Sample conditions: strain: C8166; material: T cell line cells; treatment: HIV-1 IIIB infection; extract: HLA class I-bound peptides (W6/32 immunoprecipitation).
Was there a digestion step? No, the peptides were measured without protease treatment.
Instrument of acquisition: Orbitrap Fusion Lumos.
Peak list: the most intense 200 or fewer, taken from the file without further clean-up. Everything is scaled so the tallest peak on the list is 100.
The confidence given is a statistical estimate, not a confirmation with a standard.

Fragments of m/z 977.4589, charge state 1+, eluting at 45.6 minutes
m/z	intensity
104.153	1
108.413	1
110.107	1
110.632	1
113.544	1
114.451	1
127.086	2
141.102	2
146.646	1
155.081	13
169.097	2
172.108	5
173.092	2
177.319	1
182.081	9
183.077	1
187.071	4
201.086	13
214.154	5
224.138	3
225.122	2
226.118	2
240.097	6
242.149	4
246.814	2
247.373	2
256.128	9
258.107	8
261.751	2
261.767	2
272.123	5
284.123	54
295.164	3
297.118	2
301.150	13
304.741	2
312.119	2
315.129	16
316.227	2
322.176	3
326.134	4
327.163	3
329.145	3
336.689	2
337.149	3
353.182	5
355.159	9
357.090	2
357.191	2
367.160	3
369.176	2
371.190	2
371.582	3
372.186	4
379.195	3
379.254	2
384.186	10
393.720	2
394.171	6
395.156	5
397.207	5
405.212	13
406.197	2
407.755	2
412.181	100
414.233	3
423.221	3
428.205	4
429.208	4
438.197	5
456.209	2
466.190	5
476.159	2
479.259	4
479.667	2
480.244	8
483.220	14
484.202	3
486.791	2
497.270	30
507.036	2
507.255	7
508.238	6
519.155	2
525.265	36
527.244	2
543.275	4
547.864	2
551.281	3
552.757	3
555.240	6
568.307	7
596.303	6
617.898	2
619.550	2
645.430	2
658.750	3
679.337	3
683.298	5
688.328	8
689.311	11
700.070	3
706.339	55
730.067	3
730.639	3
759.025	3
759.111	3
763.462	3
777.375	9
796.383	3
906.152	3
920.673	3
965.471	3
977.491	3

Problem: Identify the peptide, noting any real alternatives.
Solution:
1) AEAPGEQLY (confidence 99%)

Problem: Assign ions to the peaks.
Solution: 173.092 a2; 182.081 y1; 201.086 b2; 272.123 b3; 295.164 y2; 369.176 b4; 405.212 y3-H2O; 423.221 y3; 527.244 a6; 555.240 b6; 683.298 b7; 688.328 y6-H2O; 689.311 y6-NH3; 706.339 y6; 777.375 y7; 796.383 b8

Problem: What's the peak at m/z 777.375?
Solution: The peak at m/z 777.375 belongs to y7, i.e. the last 7 residues (APGEQLY), charge 1+.

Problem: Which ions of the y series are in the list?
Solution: y1, y2, y3, y6 and y7.

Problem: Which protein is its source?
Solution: UPF0449 protein C19orf25 (C19orf25, Q9UFG5), residues 55 to 63.

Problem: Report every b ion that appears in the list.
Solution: b2, b3, b4, b6, b7 and b8.